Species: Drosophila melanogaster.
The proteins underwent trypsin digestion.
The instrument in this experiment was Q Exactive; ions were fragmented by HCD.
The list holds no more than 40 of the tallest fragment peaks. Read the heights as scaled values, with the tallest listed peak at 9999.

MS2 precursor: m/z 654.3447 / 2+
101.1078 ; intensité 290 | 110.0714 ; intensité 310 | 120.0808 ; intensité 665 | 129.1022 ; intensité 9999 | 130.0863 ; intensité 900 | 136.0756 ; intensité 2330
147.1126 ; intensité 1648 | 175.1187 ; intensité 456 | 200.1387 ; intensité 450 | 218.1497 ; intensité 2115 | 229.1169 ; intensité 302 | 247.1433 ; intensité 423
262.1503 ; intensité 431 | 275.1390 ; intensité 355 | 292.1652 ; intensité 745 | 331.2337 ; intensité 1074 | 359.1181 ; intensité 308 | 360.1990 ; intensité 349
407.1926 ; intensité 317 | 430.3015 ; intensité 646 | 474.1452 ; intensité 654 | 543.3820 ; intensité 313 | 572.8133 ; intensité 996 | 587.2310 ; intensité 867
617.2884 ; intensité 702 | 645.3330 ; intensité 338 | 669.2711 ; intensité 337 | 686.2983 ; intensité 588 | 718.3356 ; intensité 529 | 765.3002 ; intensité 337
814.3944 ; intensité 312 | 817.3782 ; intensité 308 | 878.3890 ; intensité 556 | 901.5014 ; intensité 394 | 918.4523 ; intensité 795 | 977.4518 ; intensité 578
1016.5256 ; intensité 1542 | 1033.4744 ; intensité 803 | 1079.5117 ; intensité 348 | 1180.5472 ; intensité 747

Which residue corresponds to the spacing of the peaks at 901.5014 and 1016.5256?
Delta = 115.0242; match: aspartate (D) (residue mass 115.0269).

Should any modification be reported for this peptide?
No modifications to list.

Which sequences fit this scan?
YKDNEDIVIAK
Match confidence: 99%

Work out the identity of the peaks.
imm(K) (101.1078) | y1-H2O (129.1022) | y1-NH3 (130.0863) | imm(Y) (136.0756) | y1 (147.1126) | y2-H2O (200.1387) | y2 (218.1497) | int(DI) (229.1169) | b2-NH3 (275.1390) | b2 (292.1652) | y3 (331.2337) | int(DNE) (359.1181) | b3 (407.1926) | y4 (430.3015) | int(DNED) (474.1452) | y5 (543.3820) | y10²⁺ (572.8133) | p-H2O²⁺ (645.3330) | b6 (765.3002) | b7 (878.3890) | y8 (901.5014) | b8 (977.4518) | y9 (1016.5256)

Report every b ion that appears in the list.
b2, b3, b6, b7 and b8.

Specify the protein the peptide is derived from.
Protein disulfide-isomerase (Pdi, P54399), residues 414 to 424.

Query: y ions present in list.
y1, y2, y3, y4, y5, y8, y9 and y10.

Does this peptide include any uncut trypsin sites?
Missed cleavage count: 1; located after K2.